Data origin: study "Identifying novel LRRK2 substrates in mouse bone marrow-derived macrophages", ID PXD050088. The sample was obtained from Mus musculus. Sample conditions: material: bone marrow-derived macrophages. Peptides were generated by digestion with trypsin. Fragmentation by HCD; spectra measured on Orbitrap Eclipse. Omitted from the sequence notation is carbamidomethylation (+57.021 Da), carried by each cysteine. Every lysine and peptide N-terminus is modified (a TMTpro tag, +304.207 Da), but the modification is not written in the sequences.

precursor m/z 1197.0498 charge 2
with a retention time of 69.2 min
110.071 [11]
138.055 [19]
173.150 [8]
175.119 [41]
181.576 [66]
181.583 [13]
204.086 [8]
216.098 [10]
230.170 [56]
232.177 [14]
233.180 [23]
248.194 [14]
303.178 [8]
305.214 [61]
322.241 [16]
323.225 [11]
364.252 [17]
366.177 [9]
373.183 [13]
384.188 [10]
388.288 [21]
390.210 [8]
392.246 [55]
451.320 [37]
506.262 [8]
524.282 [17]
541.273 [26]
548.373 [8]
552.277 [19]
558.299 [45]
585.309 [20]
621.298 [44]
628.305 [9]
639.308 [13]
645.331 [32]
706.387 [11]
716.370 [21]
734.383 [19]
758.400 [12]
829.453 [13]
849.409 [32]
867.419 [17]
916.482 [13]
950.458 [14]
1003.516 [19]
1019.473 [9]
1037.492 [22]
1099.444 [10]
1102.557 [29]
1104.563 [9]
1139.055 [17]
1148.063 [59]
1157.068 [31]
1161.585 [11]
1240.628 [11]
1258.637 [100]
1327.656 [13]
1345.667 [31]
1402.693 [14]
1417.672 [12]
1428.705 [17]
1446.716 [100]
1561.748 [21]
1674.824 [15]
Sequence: SCS[Phospho]IDTSPGTSSLASPASQR 80% / SCSIDT[Phospho]SPGTSSLASPASQR 10% / SCSIDTS[Phospho]PGTSSLASPASQR 5%
Marked peaks (first sequence):
110.071 [11] [none]
138.055 [19] [none]
173.150 [8] [none]
175.119 [41] [y1+]
181.576 [66] [none]
181.583 [13] [none]
204.086 [8] [none]
216.098 [10] [int. SQ]
230.170 [56] [none]
232.177 [14] [none]
233.180 [23] [none]
248.194 [14] [none]
303.178 [8] [y2+]
305.214 [61] [intact tag]
322.241 [16] [none]
323.225 [11] [none]
364.252 [17] [a1+]
366.177 [9] [none]
373.183 [13] [y3-NH3+]
384.188 [10] [int. PASQ]
388.288 [21] [none]
390.210 [8] [y3+]
392.246 [55] [b1+]
451.320 [37] [none]
506.262 [8] [none]
524.282 [17] [a2+]
541.273 [26] [y5-NH3+]
548.373 [8] [none]
552.277 [19] [b2+]
558.299 [45] [y5+]
585.309 [20] [none]
621.298 [44] [b3-H3PO4+]
628.305 [9] [y6-NH3+]
639.308 [13] [none]
645.331 [32] [y6+]
706.387 [11] [none]
716.370 [21] [y7+]
734.383 [19] [b4-H3PO4+]
758.400 [12] [none]
829.453 [13] [y8+]
849.409 [32] [b5-H3PO4+]
867.419 [17] [none]
916.482 [13] [y9+]
950.458 [14] [b6-H3PO4+]
1003.516 [19] [y10+]
1019.473 [9] [none]
1037.492 [22] [b7-H3PO4+]
1099.444 [10] [none]
1102.557 [29] [none]
1104.563 [9] [y11+]
1139.055 [17] [none]
1148.063 [59] [precursor-H3PO4++]
1157.068 [31] [none]
1161.585 [11] [y12+]
1240.628 [11] [y13-H2O+]
1258.637 [100] [y13+]
1327.656 [13] [y14-H2O+]
1345.667 [31] [y14+]
1402.693 [14] [none]
1417.672 [12] [none]
1428.705 [17] [y15-H2O+]
1446.716 [100] [y15+]
1561.748 [21] [y16+]
1674.824 [15] [y17+]